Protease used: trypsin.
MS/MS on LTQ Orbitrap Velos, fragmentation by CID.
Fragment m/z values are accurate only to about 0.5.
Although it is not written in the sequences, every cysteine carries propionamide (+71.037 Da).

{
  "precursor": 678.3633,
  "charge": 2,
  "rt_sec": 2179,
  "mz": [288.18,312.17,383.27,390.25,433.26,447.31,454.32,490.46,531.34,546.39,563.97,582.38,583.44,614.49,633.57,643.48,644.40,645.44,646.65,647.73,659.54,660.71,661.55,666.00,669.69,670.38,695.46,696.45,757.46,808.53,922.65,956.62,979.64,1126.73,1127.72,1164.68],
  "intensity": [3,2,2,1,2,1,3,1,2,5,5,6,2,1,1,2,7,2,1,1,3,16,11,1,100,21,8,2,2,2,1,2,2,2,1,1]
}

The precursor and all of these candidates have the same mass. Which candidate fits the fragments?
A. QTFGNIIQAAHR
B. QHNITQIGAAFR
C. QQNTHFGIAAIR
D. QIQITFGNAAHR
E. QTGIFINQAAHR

The answer is A, QTFGNIIQAAHR. Count of matched b and y ions: 13 for A, 1 for B, 2 for C, 4 for D and 10 for E.

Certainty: 0.99
Explained peaks: 383.27 = y3; 454.32 = y4; 582.38 = y5; 695.46 = y6; 808.53 = y7; 979.64 = y9; 563.97 = y10²⁺; 644.40 = b6-NH3; 669.69 = parent-H2O²⁺; 583.44 = y5 iso1; 645.44 = b6-NH3 iso1; 696.45 = y6 iso1